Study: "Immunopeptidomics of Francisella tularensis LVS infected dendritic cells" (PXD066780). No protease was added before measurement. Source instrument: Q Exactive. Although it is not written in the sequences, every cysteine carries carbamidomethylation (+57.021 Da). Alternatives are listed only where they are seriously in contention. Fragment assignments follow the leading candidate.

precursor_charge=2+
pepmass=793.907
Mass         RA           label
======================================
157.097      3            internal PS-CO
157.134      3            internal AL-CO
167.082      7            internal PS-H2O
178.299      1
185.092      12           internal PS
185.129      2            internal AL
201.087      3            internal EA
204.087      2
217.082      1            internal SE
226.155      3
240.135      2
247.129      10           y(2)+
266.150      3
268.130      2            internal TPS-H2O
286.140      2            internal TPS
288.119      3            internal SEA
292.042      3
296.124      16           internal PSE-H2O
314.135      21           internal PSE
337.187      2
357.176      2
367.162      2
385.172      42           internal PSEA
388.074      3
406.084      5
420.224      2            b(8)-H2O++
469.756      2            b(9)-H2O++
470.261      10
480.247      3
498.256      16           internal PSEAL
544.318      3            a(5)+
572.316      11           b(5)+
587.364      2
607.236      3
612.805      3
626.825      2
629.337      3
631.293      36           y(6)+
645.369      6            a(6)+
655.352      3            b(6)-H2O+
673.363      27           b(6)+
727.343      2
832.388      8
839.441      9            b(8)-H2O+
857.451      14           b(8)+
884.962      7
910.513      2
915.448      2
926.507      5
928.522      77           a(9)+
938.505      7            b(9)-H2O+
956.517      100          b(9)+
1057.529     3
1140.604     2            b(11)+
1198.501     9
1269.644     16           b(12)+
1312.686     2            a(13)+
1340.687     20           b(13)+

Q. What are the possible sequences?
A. TRSQVTPSVPSEALD [99%]

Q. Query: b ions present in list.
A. b5, b6, b8, b9, b11, b12 and b13.

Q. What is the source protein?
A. Low-density lipoprotein receptor-related protein 10 (Lrp10, Q7TQH7, Mus musculus), residues 579 to 593 (shared; other genes: 2).

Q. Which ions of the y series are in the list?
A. y2 and y6.

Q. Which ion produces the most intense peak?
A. The peak at m/z 956.517 is b(9)+: the first 9 residues (TRSQVTPSV), charge 1+.